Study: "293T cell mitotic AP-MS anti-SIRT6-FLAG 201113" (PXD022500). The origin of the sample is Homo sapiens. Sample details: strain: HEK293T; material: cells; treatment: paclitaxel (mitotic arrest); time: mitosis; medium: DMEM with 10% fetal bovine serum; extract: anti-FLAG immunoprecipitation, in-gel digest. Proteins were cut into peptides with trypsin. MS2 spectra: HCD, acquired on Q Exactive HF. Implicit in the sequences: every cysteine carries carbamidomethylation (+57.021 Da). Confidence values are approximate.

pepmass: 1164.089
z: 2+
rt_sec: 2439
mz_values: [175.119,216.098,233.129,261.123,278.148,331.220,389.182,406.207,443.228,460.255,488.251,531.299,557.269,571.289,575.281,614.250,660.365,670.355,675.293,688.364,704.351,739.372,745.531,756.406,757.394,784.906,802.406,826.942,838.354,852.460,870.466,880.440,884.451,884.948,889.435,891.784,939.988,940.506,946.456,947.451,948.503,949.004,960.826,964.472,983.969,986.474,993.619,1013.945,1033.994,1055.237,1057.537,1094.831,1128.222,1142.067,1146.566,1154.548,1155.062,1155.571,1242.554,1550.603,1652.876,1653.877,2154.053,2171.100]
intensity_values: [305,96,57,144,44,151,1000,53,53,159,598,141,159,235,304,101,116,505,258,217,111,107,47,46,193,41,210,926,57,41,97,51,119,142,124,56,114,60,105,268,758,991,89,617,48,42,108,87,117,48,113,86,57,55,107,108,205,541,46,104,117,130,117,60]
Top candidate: SQTDKDYYQLQAILEAERR, probability 99%
Chemical formula: C100H159N29O35
Calculated mass: 2326.1553 Da
Intensity explained: 40%
Bonds covered: 9 of 18
Protein match: Rho-associated protein kinase 1 (ROCK1, Q13464)
Protein positions: 597-615
Taxon: Homo sapiens
Neutral mass: 2326.163 Da
Interpreted peaks: y1 (175.119) | b2 (216.098) | y2 (331.220) | y4 (531.299) | b6 (675.293) | y6-NH3 (756.406) | y13 2+ (826.942) | b7 (838.354) | y14 2+ (884.451) | y14 2+ isotope (884.948) | y15-NH3 2+ (939.988) | y15 2+ (948.503) | y15 2+ isotope (949.004) | parent-NH3 2+ (1155.571) | b10 (1242.554) | y13 (1652.876) | y13 isotope (1653.877)